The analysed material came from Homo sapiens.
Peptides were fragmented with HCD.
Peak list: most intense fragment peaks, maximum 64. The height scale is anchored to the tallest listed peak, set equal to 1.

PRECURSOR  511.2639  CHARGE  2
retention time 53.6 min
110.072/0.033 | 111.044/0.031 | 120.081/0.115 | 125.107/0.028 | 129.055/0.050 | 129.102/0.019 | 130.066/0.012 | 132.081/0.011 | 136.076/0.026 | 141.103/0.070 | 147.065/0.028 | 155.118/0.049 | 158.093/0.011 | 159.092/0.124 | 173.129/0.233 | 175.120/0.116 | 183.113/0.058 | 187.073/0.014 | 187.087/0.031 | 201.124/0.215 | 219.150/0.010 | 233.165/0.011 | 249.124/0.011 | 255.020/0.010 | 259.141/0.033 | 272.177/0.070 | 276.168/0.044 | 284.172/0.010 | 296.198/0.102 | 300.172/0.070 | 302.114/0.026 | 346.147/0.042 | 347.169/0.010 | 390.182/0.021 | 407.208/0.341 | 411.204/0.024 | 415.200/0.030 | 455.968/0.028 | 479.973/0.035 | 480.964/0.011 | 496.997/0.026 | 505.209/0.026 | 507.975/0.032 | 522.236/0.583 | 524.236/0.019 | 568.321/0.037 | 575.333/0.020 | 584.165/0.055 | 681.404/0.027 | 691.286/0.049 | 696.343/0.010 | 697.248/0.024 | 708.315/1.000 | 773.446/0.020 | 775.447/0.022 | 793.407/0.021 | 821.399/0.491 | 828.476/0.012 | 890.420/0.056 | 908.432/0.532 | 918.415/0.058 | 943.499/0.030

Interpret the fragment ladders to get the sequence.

Since the precursor at m/z 511.2639 has charge 2+, its neutral mass is 1020.513 Da.

y series | from C-terminus | start H2O + H+ (19.018):
y1 175.120: +156.102 = R
y2 276.168: +101.048 = T
y3 407.208: +131.040 = M
y4 522.236: +115.028 = D
y5 708.315: +186.079 = W
y6 821.399: +113.084 = L/I
y7 908.432: +87.033 = S
The gap from the last y ion to the whole peptide (MH+) is 113.09, which corresponds to L/I

Answer: the peptide is LSLWDMTR, with calculated mass 1020.506 Da. The mass differences alone cannot distinguish L from I.

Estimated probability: 99%
Identified fragments: 708.315 is y5, 522.236 is y4, 908.432 is y7, 821.399 is y6, 407.208 is y3, 173.129 is a2, 201.124 is b2, 159.092 is immonium W, 175.120 is y1, 296.198 is b3-H2O, 300.172 is LW internal, 272.177 is LW-CO internal, 183.113 is b2-H2O, 890.420 is y7-H2O, 691.286 is y5-NH3, 276.168 is y2, 346.147 is y5-NH3++, 259.141 is y2-NH3, 415.200 is LWD internal, 505.209 is y4-NH3, 302.114 is WD internal, 411.204 is y6++, 390.182 is y3-NH3, 158.093 is y1-NH3